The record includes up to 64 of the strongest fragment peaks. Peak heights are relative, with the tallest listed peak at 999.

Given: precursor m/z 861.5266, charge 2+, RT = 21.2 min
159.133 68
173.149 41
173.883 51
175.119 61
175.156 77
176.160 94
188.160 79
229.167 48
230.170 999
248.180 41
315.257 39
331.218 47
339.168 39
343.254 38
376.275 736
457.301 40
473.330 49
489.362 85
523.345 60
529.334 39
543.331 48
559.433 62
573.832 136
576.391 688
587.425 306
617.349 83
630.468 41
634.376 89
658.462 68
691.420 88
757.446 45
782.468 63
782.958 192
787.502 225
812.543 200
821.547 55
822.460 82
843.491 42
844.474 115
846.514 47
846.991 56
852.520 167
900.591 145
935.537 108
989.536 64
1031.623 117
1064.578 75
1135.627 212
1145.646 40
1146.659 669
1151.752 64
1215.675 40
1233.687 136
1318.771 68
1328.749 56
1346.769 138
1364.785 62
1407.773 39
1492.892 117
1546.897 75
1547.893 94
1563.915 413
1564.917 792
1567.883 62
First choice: (+229.16)-K(+229.16)AEIMDSIK(+229.16) (0.99)
Molecular formula: C68[13C]12H139N14[15N]3O21S; Calculated mass: 1721.0366 Da; Bonds covered: 8 of 8; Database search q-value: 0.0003
Marked peaks:
  376.275 y1
  489.362 y2
  576.391 y3
  691.420 y4
  822.460 y5
  935.537 y6
  1064.578 y7
  1135.627 y8
  587.425 b1
  658.462 b2
  787.502 b3
  900.591 b4
  1031.623 b5
  1146.659 b6
  573.832 b6++
  1233.687 b7
  617.349 b7++
  1346.769 b8
  1215.675 b7-H2O
  1328.749 b8-H2O
  559.433 a1
  630.468 a2
  1318.771 a8
  852.520 p-H2O++
  230.170 cleaved tag

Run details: The sample was taken from Gallus gallus. Conditions of this sample: strain: specific-pathogen-free chicken; material: bursa of Fabricius; fraction: 5. Digestion: trypsin. Peptides were fragmented with HCD and the spectra were recorded on Q Exactive Plus.